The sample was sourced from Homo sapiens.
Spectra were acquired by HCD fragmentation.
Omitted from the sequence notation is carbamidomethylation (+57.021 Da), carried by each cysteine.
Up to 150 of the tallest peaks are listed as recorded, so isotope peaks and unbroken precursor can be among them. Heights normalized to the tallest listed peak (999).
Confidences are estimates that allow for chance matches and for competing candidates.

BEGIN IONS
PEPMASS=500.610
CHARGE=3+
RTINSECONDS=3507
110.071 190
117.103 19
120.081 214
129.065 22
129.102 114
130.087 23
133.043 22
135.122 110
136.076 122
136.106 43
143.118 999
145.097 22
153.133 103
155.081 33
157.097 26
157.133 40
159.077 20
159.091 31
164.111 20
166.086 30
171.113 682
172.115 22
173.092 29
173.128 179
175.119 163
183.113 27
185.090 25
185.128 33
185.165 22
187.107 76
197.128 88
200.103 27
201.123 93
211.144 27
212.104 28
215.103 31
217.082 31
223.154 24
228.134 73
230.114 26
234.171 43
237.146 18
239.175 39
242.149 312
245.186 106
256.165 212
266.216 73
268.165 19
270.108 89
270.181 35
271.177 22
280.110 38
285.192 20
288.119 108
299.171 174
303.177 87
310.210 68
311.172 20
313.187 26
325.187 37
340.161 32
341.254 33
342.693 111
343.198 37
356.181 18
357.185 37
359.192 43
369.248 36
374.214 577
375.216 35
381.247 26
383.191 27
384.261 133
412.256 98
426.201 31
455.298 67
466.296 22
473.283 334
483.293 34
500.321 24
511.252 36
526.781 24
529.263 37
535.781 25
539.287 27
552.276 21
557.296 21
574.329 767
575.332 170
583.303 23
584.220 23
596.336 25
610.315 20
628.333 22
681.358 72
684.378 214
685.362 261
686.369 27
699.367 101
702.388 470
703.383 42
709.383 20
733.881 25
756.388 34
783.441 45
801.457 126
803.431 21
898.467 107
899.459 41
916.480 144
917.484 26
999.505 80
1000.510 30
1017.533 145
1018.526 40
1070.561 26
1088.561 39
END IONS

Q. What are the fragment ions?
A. 129.065 [internal AG], 143.118 [a2], 145.097 [internal AT-CO], 155.081 [internal AT-H2O], 157.133 [internal LA-CO], 171.113 [b2], 172.115 [b2 iso1], 173.092 [internal AT], 173.128 [internal TV-CO], 175.119 [y1], 183.113 [internal TV-H2O], 185.128 [internal LA], 187.107 [internal DV-CO], 200.103 [internal AQ], 201.123 [internal TV], 212.104 [internal QT-H2O], 215.103 [internal DV], 217.082 [internal TD], 228.134 [internal VQ], 230.114 [internal QT], 237.146 [y4++], 242.149 [b3], 270.108 [internal ATD-H2O], 271.177 [a4], 288.119 [internal ATD], 299.171 [b4], 303.177 [y2], 313.187 [internal AGLA], 342.693 [y6-H2O++], 343.198 [internal GLAT], 357.185 [y3-NH3], 374.214 [y3], 375.216 [y3 iso1], 384.261 [a5], 412.256 [b5], 455.298 [a6], 473.283 [y4], 483.293 [b6], 535.781 [y10-H2O++], 574.329 [y5], 575.332 [y5 iso1], 681.358 [b8-H2O], 684.378 [y6-H2O], 685.362 [y6-NH3], 686.369 [y6-NH3 iso1], 699.367 [b8], 702.388 [y6], 783.441 [y7-H2O], 801.457 [y7], 898.467 [y8-H2O], 899.459 [y8-NH3], 916.480 [y8], 917.484 [y8 iso1], 1017.533 [y9], 1070.561 [y10-H2O], 1088.561 [y10]

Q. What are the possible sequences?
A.
1. GLAGLATDVQTVAQR, 0.99

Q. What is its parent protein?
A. Proteasome subunit beta type-3 (PSMB3, P49720), residues 52 to 66.

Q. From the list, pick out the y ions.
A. y1, y2, y3, y4, y5, y6, y7, y8, y9 and y10.